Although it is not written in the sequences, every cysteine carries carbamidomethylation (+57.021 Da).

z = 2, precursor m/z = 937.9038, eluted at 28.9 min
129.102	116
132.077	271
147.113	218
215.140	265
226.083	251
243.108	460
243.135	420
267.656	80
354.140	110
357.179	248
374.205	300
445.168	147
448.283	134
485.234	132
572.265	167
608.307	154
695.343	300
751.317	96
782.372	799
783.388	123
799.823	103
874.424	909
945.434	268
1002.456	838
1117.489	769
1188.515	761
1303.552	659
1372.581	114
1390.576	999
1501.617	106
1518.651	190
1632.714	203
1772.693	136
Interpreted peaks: {"147.113": "y_1", "448.283": "y_4", "608.307": "y_5", "695.343": "y_6", "782.372": "y_7", "945.434": "y_8", "1002.456": "y_9", "1117.489": "y_10", "1188.515": "y_11", "1303.552": "y_12", "1390.576": "y_13", "1518.651": "y_14", "243.135": "b_2", "357.179": "b_3", "485.234": "b_4", "572.265": "b_5", "129.102": "y_1-H2O", "1372.581": "y_13-H2O", "1501.617": "y_14-NH3", "751.317": "y_14-NH3++", "215.140": "a_2", "243.108": "int. NQ", "445.168": "int. NQSD"}
Leading candidate: IENQSDADGYSSCSTLK - high
Modified residues: only the fixed ones | Molecular formula: C75H119N21O33S | Precursor error: -3.7 ppm | Share of listed intensity explained: 77% | Protein: DNA, SC023 (AO090023000905, Q2UGB5) | Protein positions: 33-49 | Taxon: Aspergillus oryzae | Observed mass: 1873.793 Da

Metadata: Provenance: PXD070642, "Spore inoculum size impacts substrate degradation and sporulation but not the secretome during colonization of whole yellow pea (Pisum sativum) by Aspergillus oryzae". Organisms in this study: Lathyrus oleraceus and Aspergillus oryzae RIB40. Aqueous extracts of colonized peas; SDC lysis, TCEP/CAA reduction-alkylation, Lys-C/trypsin digestion, C18 cleanup; nanoLC C18 85 min gradient, Orbitrap Exploris 480 DDA HCD, technical triplicates. Experimental condition: material: aqueous extract of colonized pea; time: 7 days; medium: whole yellow pea (solid-state fermentation). The proteins had been digested by trypsin. Mass spectrometer used: Orbitrap Exploris 480.